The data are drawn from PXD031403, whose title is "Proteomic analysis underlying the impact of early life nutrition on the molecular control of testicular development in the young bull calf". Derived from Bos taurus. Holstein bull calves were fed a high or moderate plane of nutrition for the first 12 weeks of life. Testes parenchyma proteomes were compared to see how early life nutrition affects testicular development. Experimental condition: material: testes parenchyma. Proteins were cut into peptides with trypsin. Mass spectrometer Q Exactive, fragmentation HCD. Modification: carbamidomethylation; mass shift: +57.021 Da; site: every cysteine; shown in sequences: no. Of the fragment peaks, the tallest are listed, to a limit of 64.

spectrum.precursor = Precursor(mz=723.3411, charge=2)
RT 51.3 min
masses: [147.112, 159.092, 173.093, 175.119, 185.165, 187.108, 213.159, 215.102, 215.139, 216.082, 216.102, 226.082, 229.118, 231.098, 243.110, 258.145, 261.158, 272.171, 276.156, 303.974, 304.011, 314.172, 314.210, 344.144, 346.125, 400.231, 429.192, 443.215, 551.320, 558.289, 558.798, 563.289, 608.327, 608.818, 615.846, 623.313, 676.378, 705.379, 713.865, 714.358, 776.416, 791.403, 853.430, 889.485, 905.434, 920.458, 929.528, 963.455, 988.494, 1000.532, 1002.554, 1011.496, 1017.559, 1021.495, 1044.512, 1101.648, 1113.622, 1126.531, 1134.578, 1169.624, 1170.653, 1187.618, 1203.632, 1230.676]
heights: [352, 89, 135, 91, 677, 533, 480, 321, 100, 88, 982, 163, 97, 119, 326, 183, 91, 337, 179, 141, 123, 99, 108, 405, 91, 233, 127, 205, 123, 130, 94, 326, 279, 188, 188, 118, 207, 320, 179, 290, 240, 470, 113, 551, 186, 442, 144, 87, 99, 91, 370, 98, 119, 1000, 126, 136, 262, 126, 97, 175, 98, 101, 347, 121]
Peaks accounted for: {"y1": 147.11, "y2": 261.16, "y5": 623.31, "y7": 853.43, "y9": 1011.50, "y10": 1126.53, "b2": 173.09}
Proposed peptide: TAFDGTMVYAQNK [strong, 90%]
Modified residues: none
Error: +1.4 ppm
Share of listed intensity explained: 7%
Species: Bos taurus
Neutral mass: 1444.668 Da
Residues the ladder does not order: T1-A2, G5-T6, M7-V8, Y9-Q11
Another precursor seems to contribute: DVEVLSQRLEEK (2+, m/z 722.88): b2 215.10, y2 276.16, b3 344.14, b4 443.22, b10 1169.62, y10 1230.68